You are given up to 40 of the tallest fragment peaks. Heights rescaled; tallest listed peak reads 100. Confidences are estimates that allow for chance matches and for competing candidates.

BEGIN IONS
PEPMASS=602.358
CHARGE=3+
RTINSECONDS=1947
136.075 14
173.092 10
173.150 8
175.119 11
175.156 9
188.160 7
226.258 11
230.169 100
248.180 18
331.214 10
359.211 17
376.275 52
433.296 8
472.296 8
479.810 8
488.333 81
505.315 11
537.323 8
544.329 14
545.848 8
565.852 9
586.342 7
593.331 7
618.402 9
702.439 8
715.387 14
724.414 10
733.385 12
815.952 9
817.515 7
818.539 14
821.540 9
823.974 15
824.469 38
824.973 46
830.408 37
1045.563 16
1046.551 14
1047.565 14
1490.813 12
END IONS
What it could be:
1. [TMT6plex]-ELNEDK[TMT6plex]LEK[TMT6plex] (0.99)
Modifications: a TMT 6/10/11-plex tag on the N-terminus, a TMT 6/10/11-plex tag on K6 and a TMT 6/10/11-plex tag on K9
Formula: C71[13C]12H140N15[15N]3O25
Intensity explained: 49%
Bonds covered: 8 of 8
Order not fixed by the main ion series: none
Matched peaks:
cleaved tag: 230.17
a1: 331.21
b1: 359.21
y1: 376.28
b2: 472.30
y4++: 488.33
y2: 505.32
y5++: 545.85
b3: 586.34
y3: 618.40
b4: 715.39
b5: 830.41

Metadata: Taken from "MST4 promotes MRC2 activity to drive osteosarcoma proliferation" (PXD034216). The sample was taken from Homo sapiens. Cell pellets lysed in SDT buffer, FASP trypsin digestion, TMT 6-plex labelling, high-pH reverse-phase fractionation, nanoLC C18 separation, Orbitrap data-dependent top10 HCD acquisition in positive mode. Sample details: strain: SaOS-2; material: osteosarcoma cells; tmt mix: MST4 overexpression and empty vector control, three replicates each. Protein digestion was performed with trypsin. The peptide ions were fragmented by HCD; the mass spectrometer was Orbitrap Fusion.